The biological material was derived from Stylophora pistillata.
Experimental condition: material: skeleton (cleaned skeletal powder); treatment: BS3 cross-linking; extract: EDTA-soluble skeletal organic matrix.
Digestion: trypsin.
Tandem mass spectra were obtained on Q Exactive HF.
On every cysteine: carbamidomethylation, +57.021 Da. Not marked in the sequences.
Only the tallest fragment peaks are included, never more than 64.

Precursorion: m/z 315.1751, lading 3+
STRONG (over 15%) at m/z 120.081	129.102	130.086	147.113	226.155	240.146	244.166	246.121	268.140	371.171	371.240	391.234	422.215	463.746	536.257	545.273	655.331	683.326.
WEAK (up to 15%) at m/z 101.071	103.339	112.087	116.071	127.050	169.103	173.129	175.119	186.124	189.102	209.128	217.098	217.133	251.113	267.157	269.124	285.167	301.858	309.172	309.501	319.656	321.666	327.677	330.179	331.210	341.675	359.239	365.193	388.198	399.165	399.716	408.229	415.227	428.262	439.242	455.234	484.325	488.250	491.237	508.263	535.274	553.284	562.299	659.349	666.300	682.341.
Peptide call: QRPGNFPK [0.99]
Mods: none; Formula: C42H66N14O11; Monoisotopic mass: 942.5035 Da; Mass error: -0.1 ppm; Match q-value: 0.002
Marked peaks:
  101.071 a1
  112.087 imm R-NH3
  120.081 imm F
  129.102 y1-H2O
  130.086 y1-NH3
  147.113 y1
  226.155 y2-H2O
  244.166 y2
  267.157 b2-H2O
  268.140 b2-NH3
  269.124 int. PGN
  285.167 b2
  309.172 p-H2O^3+
  309.501 p-NH3^3+
  321.666 y6-NH3^2+
  330.179 y6^2+
  341.675 b6-H2O^2+
  365.193 b3-NH3
  391.234 y3
  399.716 y7-NH3^2+
  408.229 y7^2+
  422.215 b4-NH3
  439.242 b4
  488.250 y4-NH3
  535.274 b5-H2O
  536.257 b5-NH3
  545.273 y5-NH3
  553.284 b5
  562.299 y5
  659.349 y6
  682.341 b6-H2O
  683.326 b6-NH3